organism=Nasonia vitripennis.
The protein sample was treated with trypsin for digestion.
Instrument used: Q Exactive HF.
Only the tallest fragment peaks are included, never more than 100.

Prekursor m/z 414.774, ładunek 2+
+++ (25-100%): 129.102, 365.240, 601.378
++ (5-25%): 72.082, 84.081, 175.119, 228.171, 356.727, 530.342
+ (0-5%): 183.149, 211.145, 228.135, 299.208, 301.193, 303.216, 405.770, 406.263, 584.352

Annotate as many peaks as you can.
175.119 y1 +R | 303.216 y2 +K | 530.342 y4 +NL | 601.378 y5 +A | 301.193 y5²⁺ | 365.240 y6²⁺ +K | 228.171 b2 +VK | 299.208 b3 +A | 584.352 y5-NH3 | 356.727 y6-NH3²⁺ | 211.145 b2-NH3 | 405.770 precursor-H2O²⁺ | 406.263 precursor-NH3²⁺ | 228.135 int(NL) | 72.082 imm(V) | 84.081 imm(K-NH3)

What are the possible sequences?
{"VKANLKR": "confident"}

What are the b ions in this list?
b2 and b3.